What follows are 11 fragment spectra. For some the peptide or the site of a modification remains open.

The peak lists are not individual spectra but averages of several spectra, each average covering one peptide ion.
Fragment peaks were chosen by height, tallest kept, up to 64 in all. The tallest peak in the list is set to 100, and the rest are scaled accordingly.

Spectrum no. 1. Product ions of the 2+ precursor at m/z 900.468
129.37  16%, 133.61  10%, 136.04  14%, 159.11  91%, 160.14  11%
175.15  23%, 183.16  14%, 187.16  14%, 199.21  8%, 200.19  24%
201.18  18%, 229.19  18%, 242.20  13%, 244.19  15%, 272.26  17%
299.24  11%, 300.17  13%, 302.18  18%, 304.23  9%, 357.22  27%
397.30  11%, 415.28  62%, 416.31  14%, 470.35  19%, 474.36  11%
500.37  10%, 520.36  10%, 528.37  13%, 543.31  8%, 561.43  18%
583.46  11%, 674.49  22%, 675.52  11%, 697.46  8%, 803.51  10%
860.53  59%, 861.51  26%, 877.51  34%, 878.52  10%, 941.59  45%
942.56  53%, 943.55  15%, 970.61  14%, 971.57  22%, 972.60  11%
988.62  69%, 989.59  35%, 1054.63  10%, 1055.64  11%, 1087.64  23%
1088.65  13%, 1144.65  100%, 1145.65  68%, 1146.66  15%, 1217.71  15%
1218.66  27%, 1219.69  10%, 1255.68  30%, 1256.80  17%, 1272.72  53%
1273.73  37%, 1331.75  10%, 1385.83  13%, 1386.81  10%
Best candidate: IDWLQGVQGELSAVER (prob. 0.99)
Fragment annotation: 1144.65: y11; 159.11: immonium W; 988.62: y9; 1145.65: y11 M+1; 415.28: b3; 860.53: y8; 1272.72: y12; 1273.73: y12 M+1; 989.59: y9 M+1; 1255.68: y12-NH3; 861.51: y8 M+1; 1087.64: y10; 175.15: y1; 971.57: y9-NH3; 674.49: y6; 229.19: b2; 561.43: y5; 1256.80: y12-NH3 M+1; 416.31: b3 M+1; 528.37: b4; 1385.83: y13; 1088.65: y10 M+1; 675.52: y6 M+1; 972.60: y9-NH3 M+1; 397.30: b3-H2O; 474.36: y4; 500.37: a4; 1386.81: y13 M+1; 803.51: y7; 304.23: y2; 543.31: y5-H2O

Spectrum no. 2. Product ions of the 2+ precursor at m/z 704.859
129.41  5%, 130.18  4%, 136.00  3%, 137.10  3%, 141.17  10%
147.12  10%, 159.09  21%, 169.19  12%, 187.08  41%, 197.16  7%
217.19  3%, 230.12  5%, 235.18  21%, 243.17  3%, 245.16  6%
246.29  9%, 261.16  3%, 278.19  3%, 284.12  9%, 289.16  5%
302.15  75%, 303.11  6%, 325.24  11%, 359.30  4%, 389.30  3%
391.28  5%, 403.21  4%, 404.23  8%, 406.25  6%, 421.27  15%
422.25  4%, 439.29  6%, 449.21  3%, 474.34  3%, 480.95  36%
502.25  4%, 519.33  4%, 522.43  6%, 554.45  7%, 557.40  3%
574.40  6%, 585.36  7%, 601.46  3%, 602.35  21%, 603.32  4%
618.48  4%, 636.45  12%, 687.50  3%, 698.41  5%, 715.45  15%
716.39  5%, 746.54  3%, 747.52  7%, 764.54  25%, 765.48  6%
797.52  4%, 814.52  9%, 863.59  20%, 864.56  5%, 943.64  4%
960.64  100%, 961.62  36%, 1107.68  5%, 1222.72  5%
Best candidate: GEDFPVQNYIVK (prob. 0.99)
Fragment annotation: 960.64: y8; 302.15: b3; 187.08: b2; 961.62: y8 M+1; 480.95: y8++; 764.54: y6; 159.09: a2; 863.59: y7; 421.27: a4; 169.19: b2-H2O; 636.45: y5; 147.12: y1; 246.29: y2; 284.12: b3-H2O; 554.45: y9++; 747.52: y6-NH3; 522.43: y4; 765.48: y6 M+1; 864.56: y7 M+1; 1107.68: y9; 1222.72: y10; 359.30: y3; 618.48: y5-H2O; 943.64: y8-NH3; 746.54: y6-H2O; 449.21: b4

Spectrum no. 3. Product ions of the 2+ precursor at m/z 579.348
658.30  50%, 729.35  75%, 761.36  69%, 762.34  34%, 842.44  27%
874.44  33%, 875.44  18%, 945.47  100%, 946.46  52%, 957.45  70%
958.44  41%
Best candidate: IVALSASLANAK (prob. 0.90)
Fragment annotation: 945.47: y10; 761.36: y8; 946.46: y10 M+1; 762.34: y8 M+1; 874.44: y9; 875.44: y9 M+1

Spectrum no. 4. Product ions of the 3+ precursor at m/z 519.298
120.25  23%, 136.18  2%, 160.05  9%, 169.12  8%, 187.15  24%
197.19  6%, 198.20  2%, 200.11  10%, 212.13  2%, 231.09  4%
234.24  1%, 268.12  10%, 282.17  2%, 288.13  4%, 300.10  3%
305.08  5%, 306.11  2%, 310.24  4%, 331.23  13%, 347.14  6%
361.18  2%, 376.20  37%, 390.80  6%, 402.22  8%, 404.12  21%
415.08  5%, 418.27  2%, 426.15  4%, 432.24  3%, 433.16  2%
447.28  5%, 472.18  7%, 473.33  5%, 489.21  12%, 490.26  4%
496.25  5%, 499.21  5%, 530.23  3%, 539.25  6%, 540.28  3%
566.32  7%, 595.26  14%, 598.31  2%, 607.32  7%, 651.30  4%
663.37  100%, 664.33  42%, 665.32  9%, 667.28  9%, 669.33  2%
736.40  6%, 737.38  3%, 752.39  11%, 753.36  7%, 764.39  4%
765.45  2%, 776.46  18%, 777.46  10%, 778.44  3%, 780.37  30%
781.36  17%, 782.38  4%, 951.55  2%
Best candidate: FHLPVWLGFGAAIK (prob. 0.90)
Fragment annotation: 663.37: y7; 664.33: y7 M+1; 780.37: b6; 776.46: y8; 781.36: b6 M+1; 331.23: y3; 752.39: a6; 200.11: b3++; 777.46: y8 M+1; 268.12: b2-NH3; 402.22: y4; 566.32: a5; 390.80: b6++; 447.28: b7++

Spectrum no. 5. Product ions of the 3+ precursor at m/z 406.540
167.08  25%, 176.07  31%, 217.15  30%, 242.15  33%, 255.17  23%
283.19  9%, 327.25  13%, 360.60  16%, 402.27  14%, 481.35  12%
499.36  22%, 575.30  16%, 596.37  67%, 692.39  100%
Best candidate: HLQFPSFADR (prob. 0.60)
Fragment annotation: 692.39: y6

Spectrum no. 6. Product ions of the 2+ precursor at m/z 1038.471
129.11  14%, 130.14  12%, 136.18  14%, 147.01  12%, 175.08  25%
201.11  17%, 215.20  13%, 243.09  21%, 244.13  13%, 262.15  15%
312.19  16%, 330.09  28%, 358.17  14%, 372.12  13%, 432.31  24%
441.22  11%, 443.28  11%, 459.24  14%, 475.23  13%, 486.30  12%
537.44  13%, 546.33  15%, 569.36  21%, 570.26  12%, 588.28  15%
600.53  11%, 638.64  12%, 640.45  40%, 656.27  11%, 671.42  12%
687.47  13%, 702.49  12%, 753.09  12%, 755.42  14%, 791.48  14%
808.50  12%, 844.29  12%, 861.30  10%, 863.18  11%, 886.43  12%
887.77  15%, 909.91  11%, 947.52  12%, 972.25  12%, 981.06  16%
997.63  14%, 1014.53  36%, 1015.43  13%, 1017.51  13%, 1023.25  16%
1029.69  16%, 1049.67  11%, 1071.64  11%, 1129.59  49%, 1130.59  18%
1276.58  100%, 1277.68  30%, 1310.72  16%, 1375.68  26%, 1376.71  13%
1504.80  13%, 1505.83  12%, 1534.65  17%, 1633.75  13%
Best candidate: IEEAEEVFDQMDAHGISR (prob. 0.99)
Fragment annotation: 1276.58: y11; 1129.59: y10; 640.45: y6; 1014.53: y9; 1277.68: y11 M+1; 1375.68: y12; 175.08: y1; 432.31: y4; 569.36: y5; 243.09: b2; 1130.59: y10 M+1; 1029.69: p-H2O++; 262.15: y2; 755.42: y7; 358.17: y3-NH3; 1015.43: y9 M+1; 1376.71: y12 M+1; 1504.80: y13; 215.20: a2; 1633.75: y14; 372.12: b3; 886.43: y8; 753.09: y13++; 1505.83: y13 M+1; 947.52: b8; 443.28: b4

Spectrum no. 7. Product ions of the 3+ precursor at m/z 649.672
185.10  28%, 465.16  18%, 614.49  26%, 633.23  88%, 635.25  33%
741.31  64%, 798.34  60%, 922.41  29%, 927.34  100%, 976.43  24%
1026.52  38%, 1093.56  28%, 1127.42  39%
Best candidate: KVSGPGSQLTASTTPAETSK (prob. 0.60)
Fragment annotation: 741.31: b8; 798.34: b17-H2O++ or b17-NH3++; 1026.52: b11; 1093.56: y11

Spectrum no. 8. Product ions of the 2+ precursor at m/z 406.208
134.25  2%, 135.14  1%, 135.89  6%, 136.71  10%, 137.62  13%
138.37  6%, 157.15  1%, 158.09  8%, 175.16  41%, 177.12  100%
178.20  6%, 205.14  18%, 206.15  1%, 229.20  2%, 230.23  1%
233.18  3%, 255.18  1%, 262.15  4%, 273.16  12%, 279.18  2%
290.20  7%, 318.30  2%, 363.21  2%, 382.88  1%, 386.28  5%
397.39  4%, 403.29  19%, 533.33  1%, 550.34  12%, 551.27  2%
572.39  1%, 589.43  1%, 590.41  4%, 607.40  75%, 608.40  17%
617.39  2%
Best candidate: GFGFIDR (prob. 0.99)
Fragment annotation: 177.12: a2; 607.40: y5; 175.16: y1; 403.29: y3; 205.14: b2; 608.40: y5 M+1; 273.16: y2-NH3; 550.34: y4; 158.09: y1-NH3; 290.20: y2; 386.28: y3-NH3; 262.15: b3; 397.39: p-H2O++; 590.41: y5-NH3; 551.27: y4 M+1

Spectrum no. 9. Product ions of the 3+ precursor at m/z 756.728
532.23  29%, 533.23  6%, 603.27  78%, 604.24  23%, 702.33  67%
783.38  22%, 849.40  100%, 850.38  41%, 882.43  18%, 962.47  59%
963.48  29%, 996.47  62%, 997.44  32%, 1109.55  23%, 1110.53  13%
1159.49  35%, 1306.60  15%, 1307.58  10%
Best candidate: FPGVPGDLVNYFLFVAEEVR (prob. 0.90)
Protein's organism: Zea mays
Fragment annotation: 849.40: y7; 603.27: y5; 702.33: y6; 996.47: b10; 962.47: y8; 850.38: y7 M+1; 1159.49: b11; 997.44: b10 M+1; 963.48: y8 M+1; 532.23: y4; 604.24: y5 M+1; 1109.55: y9; 783.38: b8; 882.43: b9; 1306.60: b12; 1110.53: y9 M+1; 1307.58: b12 M+1; 533.23: y4 M+1

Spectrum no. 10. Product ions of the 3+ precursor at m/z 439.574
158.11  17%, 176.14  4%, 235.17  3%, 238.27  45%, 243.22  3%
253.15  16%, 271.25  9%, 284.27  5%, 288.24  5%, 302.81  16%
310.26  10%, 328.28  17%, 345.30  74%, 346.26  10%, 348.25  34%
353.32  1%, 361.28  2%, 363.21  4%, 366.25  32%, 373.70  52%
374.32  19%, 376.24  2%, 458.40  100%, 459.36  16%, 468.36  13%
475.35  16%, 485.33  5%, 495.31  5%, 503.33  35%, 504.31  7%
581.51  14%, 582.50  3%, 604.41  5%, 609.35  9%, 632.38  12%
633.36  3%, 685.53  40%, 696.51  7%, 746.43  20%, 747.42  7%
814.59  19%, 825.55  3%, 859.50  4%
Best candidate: HLDHENIIGIR (prob. 0.99)
Fragment annotation: 458.40: y4; 345.30: y3; 373.70: b6++; 685.53: y6; 503.33: b4; 348.25: b3-H2O; 366.25: b3; 746.43: b6; 814.59: y7; 328.28: y3-NH3; 158.11: y1-NH3; 475.35: a4; 459.36: y4 M+1; 581.51: y10-H2O++; 632.38: b5; 271.25: y2-NH3; 747.42: b6 M+1; 504.31: b4 M+1; 288.24: y2; 485.33: b4-H2O; 859.50: b7; 633.36: b5 M+1

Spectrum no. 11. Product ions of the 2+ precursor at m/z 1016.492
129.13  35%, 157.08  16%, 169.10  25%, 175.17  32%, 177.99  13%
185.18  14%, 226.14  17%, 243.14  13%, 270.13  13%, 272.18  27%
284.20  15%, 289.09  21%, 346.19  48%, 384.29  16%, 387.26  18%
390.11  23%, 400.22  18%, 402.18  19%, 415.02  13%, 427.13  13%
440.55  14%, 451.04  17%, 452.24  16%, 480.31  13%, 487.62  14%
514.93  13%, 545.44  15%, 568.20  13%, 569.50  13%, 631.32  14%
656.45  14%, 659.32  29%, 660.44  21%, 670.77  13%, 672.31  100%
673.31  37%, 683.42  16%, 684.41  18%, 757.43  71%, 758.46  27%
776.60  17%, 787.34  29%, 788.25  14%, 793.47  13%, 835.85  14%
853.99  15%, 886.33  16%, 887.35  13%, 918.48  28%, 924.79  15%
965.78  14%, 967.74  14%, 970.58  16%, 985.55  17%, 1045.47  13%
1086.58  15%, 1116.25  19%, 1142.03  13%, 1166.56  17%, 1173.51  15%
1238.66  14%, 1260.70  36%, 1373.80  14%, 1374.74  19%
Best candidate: GVTC(cam)QLISSTVVDPNN(deam)GNR (prob. 0.95)
Fragment annotation: 672.31: y6; 346.19: y3; 673.31: y6 M+1; 1260.70: y12; 129.13: a2; 175.17: y1; 787.34: y7; 659.32: b6; 918.48: a9; 272.18: y2-NH3; 390.11: a4; 289.09: y2; 400.22: b4-H2O; 985.55: y9; 886.33: y8; 157.08: b2; 1086.58: y10; 1173.51: y11; 788.25: y7 M+1; 1373.80: y13; 631.32: a6

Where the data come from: Source organism: Zea mays. The fragmentation method was HCD. MS2 resolution: low (0.5 m/z tolerance).